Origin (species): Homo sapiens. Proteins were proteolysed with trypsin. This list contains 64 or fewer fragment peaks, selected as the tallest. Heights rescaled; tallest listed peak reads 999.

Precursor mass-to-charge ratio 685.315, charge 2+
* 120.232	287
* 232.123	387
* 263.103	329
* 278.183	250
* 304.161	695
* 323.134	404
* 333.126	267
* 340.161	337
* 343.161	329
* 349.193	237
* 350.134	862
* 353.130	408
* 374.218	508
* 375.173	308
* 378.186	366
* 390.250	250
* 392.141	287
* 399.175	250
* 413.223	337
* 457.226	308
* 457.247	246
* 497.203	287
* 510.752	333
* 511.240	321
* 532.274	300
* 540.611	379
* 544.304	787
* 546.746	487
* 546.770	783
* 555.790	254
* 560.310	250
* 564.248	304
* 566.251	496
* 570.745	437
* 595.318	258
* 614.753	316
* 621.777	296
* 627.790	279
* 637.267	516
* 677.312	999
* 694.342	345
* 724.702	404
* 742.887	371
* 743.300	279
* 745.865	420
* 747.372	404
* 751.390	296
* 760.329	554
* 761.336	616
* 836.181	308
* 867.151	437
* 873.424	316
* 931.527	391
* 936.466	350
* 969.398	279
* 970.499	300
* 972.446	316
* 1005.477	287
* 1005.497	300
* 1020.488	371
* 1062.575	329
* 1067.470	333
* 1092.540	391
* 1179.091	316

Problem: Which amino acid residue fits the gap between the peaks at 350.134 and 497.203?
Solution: The match is phenylalanine (F): gap 147.069, residue mass 147.068.

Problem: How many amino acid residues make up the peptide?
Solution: 10 residues long.

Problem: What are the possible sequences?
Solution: DYAFIH[+57.0215]FDER
How sure: good, 90%

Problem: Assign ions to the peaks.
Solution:
304.16 → y2
566.25 → y4
760.33 → y5
873.42 → y6
1020.49 → y7
510.75 → y7²⁺
627.79 → y9²⁺
350.13 → b3
497.20 → b4
743.30 → y5-NH3

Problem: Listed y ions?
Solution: y2, y4, y5, y6, y7 and y9.

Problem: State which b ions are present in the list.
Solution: b3 and b4.

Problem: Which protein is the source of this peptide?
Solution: Heterogeneous nuclear ribonucleoprotein Q (SYNCRIP, O60506), residues 372 to 381.

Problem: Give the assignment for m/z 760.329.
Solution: The ion y5 gives the peak at m/z 760.329; it corresponds to the last 5 residues (HFDER), charge 1+.